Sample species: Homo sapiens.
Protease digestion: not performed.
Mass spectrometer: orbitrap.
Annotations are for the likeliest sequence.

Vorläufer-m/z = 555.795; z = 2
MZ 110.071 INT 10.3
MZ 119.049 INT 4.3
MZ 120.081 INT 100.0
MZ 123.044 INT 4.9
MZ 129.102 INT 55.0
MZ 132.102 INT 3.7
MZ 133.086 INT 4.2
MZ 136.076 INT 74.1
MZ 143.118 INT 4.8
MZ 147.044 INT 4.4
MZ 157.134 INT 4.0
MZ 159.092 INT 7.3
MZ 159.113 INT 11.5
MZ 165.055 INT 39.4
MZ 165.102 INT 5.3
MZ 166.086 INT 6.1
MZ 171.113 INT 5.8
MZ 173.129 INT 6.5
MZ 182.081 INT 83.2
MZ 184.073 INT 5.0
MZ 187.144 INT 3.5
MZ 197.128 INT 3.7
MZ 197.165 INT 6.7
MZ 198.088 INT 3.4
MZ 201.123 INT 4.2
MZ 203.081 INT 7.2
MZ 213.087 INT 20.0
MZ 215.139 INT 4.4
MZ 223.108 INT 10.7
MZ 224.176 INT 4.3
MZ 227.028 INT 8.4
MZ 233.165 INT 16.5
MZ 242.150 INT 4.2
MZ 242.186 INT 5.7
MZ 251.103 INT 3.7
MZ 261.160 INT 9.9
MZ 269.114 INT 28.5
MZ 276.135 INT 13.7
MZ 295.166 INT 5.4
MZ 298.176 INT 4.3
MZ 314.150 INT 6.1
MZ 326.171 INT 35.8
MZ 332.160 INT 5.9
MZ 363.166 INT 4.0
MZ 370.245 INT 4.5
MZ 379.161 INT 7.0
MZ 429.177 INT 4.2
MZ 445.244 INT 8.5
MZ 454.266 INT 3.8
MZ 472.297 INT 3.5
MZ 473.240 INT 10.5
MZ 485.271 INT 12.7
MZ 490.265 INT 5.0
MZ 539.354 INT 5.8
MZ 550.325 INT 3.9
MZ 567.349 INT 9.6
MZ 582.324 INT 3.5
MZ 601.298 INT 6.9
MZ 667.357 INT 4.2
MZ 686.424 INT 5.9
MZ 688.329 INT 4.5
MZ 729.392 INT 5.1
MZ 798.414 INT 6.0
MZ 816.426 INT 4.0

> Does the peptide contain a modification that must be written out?
No reportable modification.

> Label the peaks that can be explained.
imm(F) = 120.081; y1 = 182.081; imm(Y) = 136.076; b4 = 485.271; internal-PFSL = 445.244; internal-PFS-H2O = 314.150; b7-H2O = 798.414; internal-PFS = 332.160; b2 = 242.186; y2 = 295.166; b6 = 729.392; b3 = 370.245; b2-H2O = 224.176; b7 = 816.426; b5 = 582.324

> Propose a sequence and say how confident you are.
{"KLQDPFSLY": "99%"}

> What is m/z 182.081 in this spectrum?
The peak at m/z 182.081 belongs to y1, i.e. the last residue (Y), charge 1+.

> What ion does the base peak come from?
Ion imm(F) is the peak at m/z 120.081: the immonium ion of phenylalanine.

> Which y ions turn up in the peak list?
y1 and y2.